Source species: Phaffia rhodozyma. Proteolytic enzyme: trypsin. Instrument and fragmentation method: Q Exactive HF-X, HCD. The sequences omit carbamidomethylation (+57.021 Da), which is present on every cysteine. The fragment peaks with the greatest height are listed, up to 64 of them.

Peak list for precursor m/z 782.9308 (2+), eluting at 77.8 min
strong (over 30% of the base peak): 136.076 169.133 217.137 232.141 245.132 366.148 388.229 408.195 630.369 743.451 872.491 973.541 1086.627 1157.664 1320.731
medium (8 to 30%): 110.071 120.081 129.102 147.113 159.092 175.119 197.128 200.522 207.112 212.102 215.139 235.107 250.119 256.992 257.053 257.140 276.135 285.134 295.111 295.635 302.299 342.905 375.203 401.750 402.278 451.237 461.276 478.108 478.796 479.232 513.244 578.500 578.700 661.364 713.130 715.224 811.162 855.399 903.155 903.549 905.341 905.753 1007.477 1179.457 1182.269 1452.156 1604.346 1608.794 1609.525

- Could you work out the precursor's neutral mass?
  1563.847 Da, the result of (m/z minus 1.00728) times 2.

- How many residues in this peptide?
  Number of residues: 13.

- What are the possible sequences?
  IMYALTEIK(gg)GVGR
P(correct): 99%

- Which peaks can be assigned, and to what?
  y1+ 175.119, y2+ 232.141, y4+ 388.229, y5+ 630.369, y6+ 743.451, y7+ 872.491, y8+ 973.541, y9+ 1086.627, y10+ 1157.664, y11+ 1320.731, b2+ 245.132, b3+ 408.195, b4+ 479.232, a2+ 217.137, a4+ 451.237, internal LT-H2O 197.128, internal YA-CO 207.112, internal LT 215.139, internal YA 235.107, internal MY 295.111, internal MYA 366.148, imm(Y) 136.076

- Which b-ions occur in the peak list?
  b2, b3 and b4.

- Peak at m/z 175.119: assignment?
  You are looking at y1+ at m/z 175.119, which corresponds to the last residue (R), charge 1+.